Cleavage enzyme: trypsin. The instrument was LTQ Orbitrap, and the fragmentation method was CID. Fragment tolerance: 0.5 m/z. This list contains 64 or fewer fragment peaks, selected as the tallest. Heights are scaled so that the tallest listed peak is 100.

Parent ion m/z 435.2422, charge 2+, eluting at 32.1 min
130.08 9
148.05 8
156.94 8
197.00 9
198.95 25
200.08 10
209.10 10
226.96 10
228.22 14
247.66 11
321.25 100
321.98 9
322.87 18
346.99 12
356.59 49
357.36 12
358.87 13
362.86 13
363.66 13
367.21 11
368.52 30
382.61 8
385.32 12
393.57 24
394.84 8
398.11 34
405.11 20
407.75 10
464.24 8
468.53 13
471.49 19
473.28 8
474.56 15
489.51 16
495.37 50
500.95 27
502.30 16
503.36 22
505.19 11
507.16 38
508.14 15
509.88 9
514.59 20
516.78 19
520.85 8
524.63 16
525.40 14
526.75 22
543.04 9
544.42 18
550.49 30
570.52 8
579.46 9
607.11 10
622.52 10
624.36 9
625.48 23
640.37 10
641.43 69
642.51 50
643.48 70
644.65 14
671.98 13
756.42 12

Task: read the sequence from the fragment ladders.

In neutral form, the 2+ precursor at m/z 435.2422 has a mass of 868.470 Da.

y ladder as read from the C-terminus, with water plus a proton (19.018) as the base:
y? 385.32: +366.30 = a gap, not read here
y? 514.59: +129.27 = E
y? 643.48: +128.89 = E
Gap between the last y ion and the whole peptide (MH+): 226.00 = a gap (could be E + P, or L/I + L/I, in either order)

b ions, from the N-terminus, starting at a proton (1.007):
b? 356.59: +355.58 = a gap, not read here
b? 622.52: +265.93 = a gap (could be E + H, in either order)
(MH+ - H2O) less the final b ion: 228.95 = a gap (could be D + N, or K/Q + T, in either order)

Given the precursor mass, the b ion at 622.52 and the y ion at 385.32 break bonds that are 137.36 apart: H

These steps get as far as <gap 226.00>EEH<gap 228.95>, leaving the gaps open.

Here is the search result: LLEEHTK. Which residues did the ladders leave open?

LL accounts for the 226.00 gap (calc. 226.168).
TK accounts for the 228.95 gap (calc. 229.143).
Calculated mass 868.465 Da; observed 868.470 Da.

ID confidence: good, 95%
Labelled peaks: [(356.59, "b3"), (385.32, "y3"), (514.59, "y4"), (622.52, "b5"), (643.48, "y5"), (644.65, "y5 isotope")]